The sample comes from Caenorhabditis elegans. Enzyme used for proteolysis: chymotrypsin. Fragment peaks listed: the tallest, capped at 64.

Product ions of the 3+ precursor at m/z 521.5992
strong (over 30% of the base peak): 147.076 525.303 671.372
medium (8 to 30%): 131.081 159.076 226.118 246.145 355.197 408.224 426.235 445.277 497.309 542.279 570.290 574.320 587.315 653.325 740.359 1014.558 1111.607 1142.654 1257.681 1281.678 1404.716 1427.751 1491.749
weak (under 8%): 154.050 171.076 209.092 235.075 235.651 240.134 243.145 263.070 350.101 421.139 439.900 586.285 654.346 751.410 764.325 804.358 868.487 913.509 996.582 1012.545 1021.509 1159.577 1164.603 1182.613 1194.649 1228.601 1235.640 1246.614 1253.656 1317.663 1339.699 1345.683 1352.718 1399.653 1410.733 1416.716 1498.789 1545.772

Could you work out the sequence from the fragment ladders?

Converting the precursor at m/z 521.5992 (3+) to neutral mass gives 1561.776 Da.

y series (read from the C-terminus; start 19.018, water plus a proton):
y1 147.076: +128.058 = Q
y2 246.145: +99.069 = V
y4 445.277: +199.132 = a mass that would fit A + K
y5 574.320: +129.043 = E
y6 671.372: +97.052 = P
y8 913.509: +242.137 = a mass that would fit E + L/I, or K + N
y9 1014.558: +101.049 = T
y10 1142.654: +128.096 = K
y11 1257.681: +115.027 = D
y12 1404.716: +147.035 = M(+15.99)
y13 1491.749: +87.033 = S
Mass difference, last y ion to MH+: 71.03 = A

Starting from a proton (1.007), the b series reads from the N-terminus:
b2 159.076: +158.069 = a mass that would fit A + S, or G + T
b4 421.139: +262.063 = a mass that would fit D + M(+15.99), or M + M
b ion 764.325: +343.186 = a gap (residues unknown)
b ion 1246.614: +482.289 = a gap (residues unknown)
b ion 1416.716: +170.102 = a mass that would fit A + V, or G + L/I
Subtracting water and the last b ion from MH+: 128.06 = Q

Across the two ladders, b 764.325 to the complement of y 913.509: 114.04 = N
Across the two ladders, b 764.325 to the complement of y 671.372: 128.09 = K
Across the two ladders, b 1246.614 to the complement of y 445.277: 128.10 = K
Across the two ladders, b 1246.614 to the complement of y 246.145: 71.03 = A

We match the spectrum to ASM[Oxidation]DKTNKPEKAVQ, calculated mass 1561.777 Da.

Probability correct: 0.99
Peak identities: 147.076 [y1], 246.145 [y2], 445.277 [y4], 574.320 [y5], 671.372 [y6], 913.509 [y8], 1014.558 [y9], 1142.654 [y10], 1257.681 [y11], 1404.716 [y12], 1491.749 [y13], 159.076 [b2], 421.139 [b4], 764.325 [b7], 1246.614 [b11], 1416.716 [b13], 654.346 [y6-NH3], 1427.751 [y13-CH4SO], 586.285 [b6-CH4SO], 1182.613 [b11-CH4SO], 1228.601 [b11-H2O], 1253.656 [b12-CH4SO], 1352.718 [b13-CH4SO], 131.081 [a2], 235.075 [int SM[Oxidation]], 243.145 [int NK], 263.070 [int M[Oxidation]D], 350.101 [int SM[Oxidation]D], 355.197 [int KPE], 426.235 [int PEKA], 525.303 [int PEKAV]